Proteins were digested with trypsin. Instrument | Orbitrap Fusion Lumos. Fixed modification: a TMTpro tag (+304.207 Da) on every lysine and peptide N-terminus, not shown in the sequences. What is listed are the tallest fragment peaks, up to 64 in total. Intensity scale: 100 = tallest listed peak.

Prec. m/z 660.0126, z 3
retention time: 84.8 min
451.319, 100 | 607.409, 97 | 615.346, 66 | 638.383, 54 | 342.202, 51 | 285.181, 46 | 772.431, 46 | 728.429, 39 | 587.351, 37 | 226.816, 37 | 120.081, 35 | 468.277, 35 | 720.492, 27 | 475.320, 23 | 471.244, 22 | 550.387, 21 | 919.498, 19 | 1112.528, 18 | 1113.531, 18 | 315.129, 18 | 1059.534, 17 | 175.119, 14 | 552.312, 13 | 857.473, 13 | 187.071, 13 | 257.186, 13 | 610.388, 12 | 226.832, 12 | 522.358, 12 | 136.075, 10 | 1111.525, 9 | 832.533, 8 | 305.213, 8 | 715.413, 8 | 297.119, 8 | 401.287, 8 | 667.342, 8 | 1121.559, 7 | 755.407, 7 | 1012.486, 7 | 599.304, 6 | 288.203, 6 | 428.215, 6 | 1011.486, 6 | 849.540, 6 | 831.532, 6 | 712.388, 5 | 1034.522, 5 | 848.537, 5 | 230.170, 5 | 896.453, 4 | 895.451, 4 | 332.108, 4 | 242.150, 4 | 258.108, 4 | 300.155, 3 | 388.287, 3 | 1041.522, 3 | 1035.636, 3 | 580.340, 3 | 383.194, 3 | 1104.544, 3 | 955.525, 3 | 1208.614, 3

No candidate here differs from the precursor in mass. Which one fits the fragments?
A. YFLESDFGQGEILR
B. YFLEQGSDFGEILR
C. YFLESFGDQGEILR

A, namely YFLESDFGQGEILR.

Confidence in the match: 99%
Explained peaks:
| m/z | ion |
|---|---|
| 120.081 | immonium F |
| 136.075 | immonium Y |
| 175.119 | y1 |
| 288.203 | y2 |
| 297.119 | int QGE-H2O |
| 300.155 | int GEI |
| 305.213 | tag ion |
| 315.129 | int QGE |
| 332.108 | int ESD |
| 401.287 | y3 |
| 428.215 | int QGEI |
| 468.277 | b1 |
| 587.351 | y5 |
| 615.346 | b2 |
| 715.413 | y6 |
| 728.429 | b3 |
| 755.407 | y7-NH3 |
| 772.431 | y7 |
| 857.473 | b4 |
| 919.498 | y8 |
| 1034.522 | y9 |
| 1041.522 | b6-H2O |
| 1059.534 | b6 |
| 1121.559 | y10 |